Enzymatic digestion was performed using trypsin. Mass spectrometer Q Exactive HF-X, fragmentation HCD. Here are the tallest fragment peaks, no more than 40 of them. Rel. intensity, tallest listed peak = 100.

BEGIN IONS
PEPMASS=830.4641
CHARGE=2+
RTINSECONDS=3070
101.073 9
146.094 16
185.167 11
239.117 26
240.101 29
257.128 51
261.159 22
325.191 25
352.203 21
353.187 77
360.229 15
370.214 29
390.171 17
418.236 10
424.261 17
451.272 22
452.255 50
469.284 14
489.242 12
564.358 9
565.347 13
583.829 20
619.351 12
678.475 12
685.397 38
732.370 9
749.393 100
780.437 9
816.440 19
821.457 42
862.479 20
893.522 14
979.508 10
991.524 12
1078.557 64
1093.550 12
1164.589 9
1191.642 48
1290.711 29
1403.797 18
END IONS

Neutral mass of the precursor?
The m/z less the proton mass (1.00728), all multiplied by 2, is 1658.914 Da.

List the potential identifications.
QQIVISEIPYEVNK
ID confidence: confident
Close rivals: -

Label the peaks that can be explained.
m/z 101.073: a1+
m/z 239.117: b2-H2O+
m/z 240.101: b2-NH3+
m/z 257.128: b2+
m/z 261.159: y2+
m/z 352.203: b3-H2O+
m/z 353.187: b3-NH3+
m/z 360.229: y3+
m/z 370.214: b3+
m/z 390.171: int. PYE
m/z 451.272: b4-H2O+
m/z 452.255: b4-NH3+
m/z 469.284: b4+
m/z 489.242: int. PYEV
m/z 564.358: b5-H2O+
m/z 565.347: b5-NH3+
m/z 732.370: y6-NH3+
m/z 749.393: y6+
m/z 780.437: b7-H2O+
m/z 821.457: parent-H2O++
m/z 862.479: y7+
m/z 893.522: b8-H2O+
m/z 991.524: y8+
m/z 1078.557: y9+
m/z 1191.642: y10+
m/z 1290.711: y11+
m/z 1403.797: y12+
Probable second peptide in the scan: RPVVLLC[+57.0215]TSGTAAANYMPAVAEAK (3+, m/z 830.78): y4+ 418.236, b6+ 678.475, y7+ 685.397, y8+ 816.440, y9+ 979.508, y10+ 1093.550, y11+ 1164.589